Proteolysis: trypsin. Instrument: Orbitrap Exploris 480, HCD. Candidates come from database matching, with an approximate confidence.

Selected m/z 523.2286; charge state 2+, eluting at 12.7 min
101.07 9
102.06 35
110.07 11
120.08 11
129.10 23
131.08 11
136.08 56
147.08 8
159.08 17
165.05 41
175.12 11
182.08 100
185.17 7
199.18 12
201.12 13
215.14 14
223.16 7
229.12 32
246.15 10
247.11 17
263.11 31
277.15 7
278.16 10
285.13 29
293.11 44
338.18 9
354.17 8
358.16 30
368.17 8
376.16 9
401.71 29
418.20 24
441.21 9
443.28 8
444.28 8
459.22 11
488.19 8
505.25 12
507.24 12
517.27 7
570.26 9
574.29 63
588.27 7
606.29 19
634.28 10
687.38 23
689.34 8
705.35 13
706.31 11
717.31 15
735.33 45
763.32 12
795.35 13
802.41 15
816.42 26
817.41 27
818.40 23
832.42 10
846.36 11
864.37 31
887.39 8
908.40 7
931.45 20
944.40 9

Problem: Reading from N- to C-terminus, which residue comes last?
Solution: Y (tyrosine).

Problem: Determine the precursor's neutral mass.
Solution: It is 1044.443 Da, since (m/z − 1.00728) × 2 gives that value.

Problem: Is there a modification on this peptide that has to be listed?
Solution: None to report.

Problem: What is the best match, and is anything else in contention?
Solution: TGGKDFEEY 0.99

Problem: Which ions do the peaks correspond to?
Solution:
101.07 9 ?
102.06 35 immonium E
110.07 11 ?
120.08 11 immonium F
129.10 23 ?
131.08 11 a2
136.08 56 immonium Y
147.08 8 ?
159.08 17 b2
165.05 41 ?
175.12 11 ?
182.08 100 y1
185.17 7 ?
199.18 12 ?
201.12 13 ?
215.14 14 ?
223.16 7 ?
229.12 32 ?
246.15 10 ?
247.11 17 ?
263.11 31 ?
277.15 7 ?
278.16 10 ?
285.13 29 ?
293.11 44 y2-H2O
338.18 9 ?
354.17 8 ?
358.16 30 ?
368.17 8 b7²⁺
376.16 9 ?
401.71 29 ?
418.20 24 ?
441.21 9 b5-H2O
443.28 8 ?
444.28 8 ?
459.22 11 b5
488.19 8 ?
505.25 12 ?
507.24 12 ?
517.27 7 ?
570.26 9 ?
574.29 63 ?
588.27 7 ?
606.29 19 b6
634.28 10 ?
687.38 23 ?
689.34 8 ?
705.35 13 ?
706.31 11 ?
717.31 15 ?
735.33 45 b7
763.32 12 ?
795.35 13 ?
802.41 15 ?
816.42 26 ?
817.41 27 ?
818.40 23 ?
832.42 10 ?
846.36 11 b8-H2O
864.37 31 b8
887.39 8 y7
908.40 7 ?
931.45 20 ?
944.40 9 y8